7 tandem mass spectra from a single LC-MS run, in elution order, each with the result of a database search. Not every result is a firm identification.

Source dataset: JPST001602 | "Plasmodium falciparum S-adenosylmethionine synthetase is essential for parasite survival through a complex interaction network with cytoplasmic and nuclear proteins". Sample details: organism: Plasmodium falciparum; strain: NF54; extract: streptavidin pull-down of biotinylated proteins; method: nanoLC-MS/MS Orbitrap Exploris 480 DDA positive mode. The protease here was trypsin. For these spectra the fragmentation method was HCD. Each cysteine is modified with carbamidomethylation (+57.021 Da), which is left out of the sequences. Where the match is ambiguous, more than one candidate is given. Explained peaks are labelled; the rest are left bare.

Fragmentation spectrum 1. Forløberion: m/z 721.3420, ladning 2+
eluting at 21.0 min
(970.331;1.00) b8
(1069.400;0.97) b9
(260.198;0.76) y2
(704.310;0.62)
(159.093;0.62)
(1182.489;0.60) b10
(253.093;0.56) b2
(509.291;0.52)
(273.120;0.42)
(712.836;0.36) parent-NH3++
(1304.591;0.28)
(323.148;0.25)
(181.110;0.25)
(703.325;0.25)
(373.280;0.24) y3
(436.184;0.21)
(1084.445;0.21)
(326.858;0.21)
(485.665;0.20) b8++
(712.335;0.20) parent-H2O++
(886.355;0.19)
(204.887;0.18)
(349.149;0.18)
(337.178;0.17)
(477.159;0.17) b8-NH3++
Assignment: HDNMNNEN[+0.9840]VIIK - low or HDNMNN[+0.9840]ENVIIK - very low or HDNMN[+0.9840]NENVIIK - very low or HDN[+0.9840]MNNENVIIK - very low
The peaks do not settle the modification site.

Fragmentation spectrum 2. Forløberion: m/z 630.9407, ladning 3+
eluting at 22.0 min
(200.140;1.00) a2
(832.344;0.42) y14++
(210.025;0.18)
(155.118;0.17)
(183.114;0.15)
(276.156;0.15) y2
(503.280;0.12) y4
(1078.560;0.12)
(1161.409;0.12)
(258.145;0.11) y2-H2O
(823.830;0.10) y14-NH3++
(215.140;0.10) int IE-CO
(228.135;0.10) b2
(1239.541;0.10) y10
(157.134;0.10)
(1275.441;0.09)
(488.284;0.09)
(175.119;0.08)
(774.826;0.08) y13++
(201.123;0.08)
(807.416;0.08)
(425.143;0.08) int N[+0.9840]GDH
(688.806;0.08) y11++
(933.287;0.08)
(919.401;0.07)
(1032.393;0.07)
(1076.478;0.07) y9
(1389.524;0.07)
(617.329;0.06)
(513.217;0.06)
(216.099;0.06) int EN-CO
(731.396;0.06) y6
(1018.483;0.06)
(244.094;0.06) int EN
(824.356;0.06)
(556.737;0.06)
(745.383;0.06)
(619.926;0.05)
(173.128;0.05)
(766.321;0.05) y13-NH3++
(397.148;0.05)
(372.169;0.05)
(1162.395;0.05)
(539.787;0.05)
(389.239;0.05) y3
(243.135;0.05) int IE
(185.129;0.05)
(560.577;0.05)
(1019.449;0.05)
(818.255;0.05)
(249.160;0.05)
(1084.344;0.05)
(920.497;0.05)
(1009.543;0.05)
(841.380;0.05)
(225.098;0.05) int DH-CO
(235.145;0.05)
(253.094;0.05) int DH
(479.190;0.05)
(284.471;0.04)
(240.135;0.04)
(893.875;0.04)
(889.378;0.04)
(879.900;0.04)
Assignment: NIN[+0.9840]GDHYDDDVENIEK - fairly high
Chemical formula: C78H115N21O34; Order not fixed by the main ion series: N1-I2, G4-D5, V11-E12, E15-K16

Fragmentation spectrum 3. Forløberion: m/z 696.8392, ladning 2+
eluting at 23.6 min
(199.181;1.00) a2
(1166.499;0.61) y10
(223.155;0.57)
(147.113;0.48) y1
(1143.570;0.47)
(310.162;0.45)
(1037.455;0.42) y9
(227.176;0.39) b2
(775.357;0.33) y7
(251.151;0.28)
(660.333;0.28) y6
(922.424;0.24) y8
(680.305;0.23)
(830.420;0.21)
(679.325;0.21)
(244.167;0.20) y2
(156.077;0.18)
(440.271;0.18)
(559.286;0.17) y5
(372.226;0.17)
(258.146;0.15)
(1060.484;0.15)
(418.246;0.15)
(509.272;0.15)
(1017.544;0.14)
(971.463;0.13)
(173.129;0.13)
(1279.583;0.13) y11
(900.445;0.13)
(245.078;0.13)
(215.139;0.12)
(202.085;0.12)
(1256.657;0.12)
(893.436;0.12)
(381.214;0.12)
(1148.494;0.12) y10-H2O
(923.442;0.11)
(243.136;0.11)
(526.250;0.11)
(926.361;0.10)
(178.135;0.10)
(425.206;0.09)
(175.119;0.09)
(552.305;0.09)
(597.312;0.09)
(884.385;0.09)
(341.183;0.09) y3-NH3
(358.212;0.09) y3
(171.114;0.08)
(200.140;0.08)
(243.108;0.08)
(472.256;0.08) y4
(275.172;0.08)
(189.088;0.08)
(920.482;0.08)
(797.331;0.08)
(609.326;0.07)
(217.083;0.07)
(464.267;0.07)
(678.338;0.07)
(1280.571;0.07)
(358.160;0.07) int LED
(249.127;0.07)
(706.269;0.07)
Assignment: ILEDFDTSNNPK - high
Chemical formula: C60H93N15O23; Order not fixed by the main ion series: none

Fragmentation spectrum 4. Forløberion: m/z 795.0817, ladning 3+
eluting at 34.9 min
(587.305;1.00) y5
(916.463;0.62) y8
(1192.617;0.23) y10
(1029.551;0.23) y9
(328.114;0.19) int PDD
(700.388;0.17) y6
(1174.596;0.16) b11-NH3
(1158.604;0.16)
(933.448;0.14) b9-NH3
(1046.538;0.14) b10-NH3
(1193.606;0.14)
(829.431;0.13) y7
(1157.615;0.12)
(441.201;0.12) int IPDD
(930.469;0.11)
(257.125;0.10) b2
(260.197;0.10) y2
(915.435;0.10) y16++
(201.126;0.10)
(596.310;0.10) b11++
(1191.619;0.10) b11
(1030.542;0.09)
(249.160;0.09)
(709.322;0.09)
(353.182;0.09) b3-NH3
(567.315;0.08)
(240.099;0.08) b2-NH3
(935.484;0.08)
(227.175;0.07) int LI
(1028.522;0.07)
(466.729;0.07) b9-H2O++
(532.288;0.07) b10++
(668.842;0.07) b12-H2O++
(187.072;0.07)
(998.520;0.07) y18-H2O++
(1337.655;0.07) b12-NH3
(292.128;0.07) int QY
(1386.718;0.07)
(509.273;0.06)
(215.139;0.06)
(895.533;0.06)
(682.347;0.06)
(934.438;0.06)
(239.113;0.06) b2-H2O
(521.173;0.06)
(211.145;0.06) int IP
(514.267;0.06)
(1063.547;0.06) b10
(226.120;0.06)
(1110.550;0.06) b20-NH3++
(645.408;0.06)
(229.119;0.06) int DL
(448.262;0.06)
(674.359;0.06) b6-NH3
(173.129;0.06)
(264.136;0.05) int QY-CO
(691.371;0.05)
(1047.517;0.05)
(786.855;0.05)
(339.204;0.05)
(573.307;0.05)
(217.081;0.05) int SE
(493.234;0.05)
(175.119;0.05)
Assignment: QQLIAHN[+0.9840]GSIQYISEIPDDLK - fairly high
Chemical formula: C105H167N27O36; Order not fixed by the main ion series: L3-A5, H6-I10, P17-D19, L20-K21

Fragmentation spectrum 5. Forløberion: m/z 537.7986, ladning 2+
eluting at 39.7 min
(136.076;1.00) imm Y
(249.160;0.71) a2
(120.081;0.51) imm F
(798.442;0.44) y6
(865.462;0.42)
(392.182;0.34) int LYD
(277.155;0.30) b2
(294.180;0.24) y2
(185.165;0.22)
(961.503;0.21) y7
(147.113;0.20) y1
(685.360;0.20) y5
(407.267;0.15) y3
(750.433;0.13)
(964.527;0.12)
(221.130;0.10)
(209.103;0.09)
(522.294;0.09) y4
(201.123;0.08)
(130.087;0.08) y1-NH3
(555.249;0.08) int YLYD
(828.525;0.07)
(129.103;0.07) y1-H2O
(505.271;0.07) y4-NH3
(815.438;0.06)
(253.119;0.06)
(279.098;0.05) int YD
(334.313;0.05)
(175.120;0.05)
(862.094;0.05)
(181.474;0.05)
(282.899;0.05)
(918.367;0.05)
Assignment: IYLYDLFK - high
Chemical formula: C55H79N9O13; Order not fixed by the main ion series: none

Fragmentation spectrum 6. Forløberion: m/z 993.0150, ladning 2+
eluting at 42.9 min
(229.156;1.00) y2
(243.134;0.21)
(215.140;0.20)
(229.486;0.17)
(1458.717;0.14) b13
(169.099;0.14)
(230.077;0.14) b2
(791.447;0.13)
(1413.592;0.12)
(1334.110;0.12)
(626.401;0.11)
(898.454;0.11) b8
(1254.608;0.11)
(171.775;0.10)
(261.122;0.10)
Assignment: NDVGVLYHLDFNALGQPL - low

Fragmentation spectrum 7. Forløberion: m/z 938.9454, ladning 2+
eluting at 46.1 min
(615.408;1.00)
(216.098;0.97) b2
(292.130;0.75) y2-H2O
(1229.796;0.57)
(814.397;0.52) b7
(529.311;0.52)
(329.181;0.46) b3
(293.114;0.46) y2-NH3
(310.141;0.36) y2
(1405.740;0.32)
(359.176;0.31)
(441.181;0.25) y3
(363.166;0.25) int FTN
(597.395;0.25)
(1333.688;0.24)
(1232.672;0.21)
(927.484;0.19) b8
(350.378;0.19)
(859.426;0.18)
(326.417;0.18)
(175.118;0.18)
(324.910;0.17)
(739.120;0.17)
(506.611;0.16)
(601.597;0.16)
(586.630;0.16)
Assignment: TNILDQEIFTNFMQY - fairly high
Chemical formula: C85H125N19O27S; Order not fixed by the main ion series: T1-N2, L4-E7, F9-F12, Q14-Y15